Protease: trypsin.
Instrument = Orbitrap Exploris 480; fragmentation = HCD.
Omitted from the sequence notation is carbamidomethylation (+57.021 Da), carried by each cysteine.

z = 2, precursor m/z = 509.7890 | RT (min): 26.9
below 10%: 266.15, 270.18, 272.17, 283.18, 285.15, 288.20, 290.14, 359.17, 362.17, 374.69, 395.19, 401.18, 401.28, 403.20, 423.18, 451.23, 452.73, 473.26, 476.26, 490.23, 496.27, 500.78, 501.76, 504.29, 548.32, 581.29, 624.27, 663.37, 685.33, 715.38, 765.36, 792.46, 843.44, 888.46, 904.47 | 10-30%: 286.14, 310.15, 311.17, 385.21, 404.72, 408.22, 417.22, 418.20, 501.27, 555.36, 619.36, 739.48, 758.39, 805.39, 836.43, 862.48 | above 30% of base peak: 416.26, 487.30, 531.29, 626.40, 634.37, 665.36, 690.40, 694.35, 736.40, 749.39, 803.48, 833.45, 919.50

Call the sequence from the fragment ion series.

The precursor ion at m/z 509.7890 carries charge 2+, so its neutral mass is 1017.563 Da.

y ladder as read from the C-terminus, with water plus a proton (19.018) as the base:
y2 288.20: +269.18 = a gap that may be L/I + R (this step gives no order)
y(n) 416.26: +128.06 = a gap that may be Q, or A + G (this step gives no order)
y(n) 487.30: +71.04 = A
y(n) 634.37: +147.07 = F
y(n) 749.39: +115.02 = D
y(n) 862.48: +113.09 = L/I
y(n) 919.50: +57.02 = G
How far from the last y ion to MH+? 99.07 = V

b ions read from the N-terminal end; the starting point is a proton (1.007):
b(n) 270.18: +269.17 = a gap that may be L/I + R (this step gives no order)
b(n) 385.21: +115.03 = D

Result: VGLDFA<128.06><269.18>, incomplete where a mass is shown. Mass does not tell L from I, so L stands for either.

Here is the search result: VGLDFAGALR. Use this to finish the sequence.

GA accounts for the 128.06 gap (calc. 128.059).
LR accounts for the 269.18 gap (calc. 269.185).
Calculated mass 1017.561 Da; observed 1017.563 Da.

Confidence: firm
Peak identities:
y(2): 288.20
y(4): 416.26
y(5): 487.30
y(6): 634.37
y(7): 749.39
y(8): 862.48
y(9): 919.50
b(3): 270.18
b(4): 385.21
prec-H2O++: 500.78
prec-NH3++: 501.27
int(GLD): 286.14
Probably co-isolated: NTLAAM(+15.99)LIR (2+), giving y(3) 401.28, y(4) 548.32, y(5) 619.36, y(6) 690.40, y(7) 803.48